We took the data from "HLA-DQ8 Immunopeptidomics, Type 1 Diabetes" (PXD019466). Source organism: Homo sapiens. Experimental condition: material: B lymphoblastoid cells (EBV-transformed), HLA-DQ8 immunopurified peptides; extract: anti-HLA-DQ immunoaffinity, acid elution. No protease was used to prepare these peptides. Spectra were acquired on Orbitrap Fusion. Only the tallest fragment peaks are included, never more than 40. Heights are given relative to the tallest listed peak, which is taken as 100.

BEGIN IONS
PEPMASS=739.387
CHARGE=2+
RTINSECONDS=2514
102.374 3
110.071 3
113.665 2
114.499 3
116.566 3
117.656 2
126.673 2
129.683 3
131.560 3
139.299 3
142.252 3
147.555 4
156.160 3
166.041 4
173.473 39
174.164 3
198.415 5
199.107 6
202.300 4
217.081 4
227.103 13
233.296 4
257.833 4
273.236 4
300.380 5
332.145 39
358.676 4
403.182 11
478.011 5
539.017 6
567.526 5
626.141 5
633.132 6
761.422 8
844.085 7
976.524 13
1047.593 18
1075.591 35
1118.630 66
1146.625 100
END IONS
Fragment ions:
332.145	y3
403.182	y4
761.422	b6
976.524	b9
1075.591	b10
1146.625	b11
217.081	y2-H2O
1047.593	a10
1118.630	a11
199.107	int(PE-CO)
227.103	int(PE)
Top hit: IRSLYQSAGVAPES
Reliability: 90%
PTMs: none; Molecular formula: C64H104N18O22; Share of listed intensity explained: 68%; Bonds covered: 4 of 13; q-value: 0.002; Source protein: Fatty acid synthase (FASN, P49327); Residues: 273-286; Species: Homo sapiens; Order not fixed by the main ion series: I1-Q6, S7-G9, P12-S14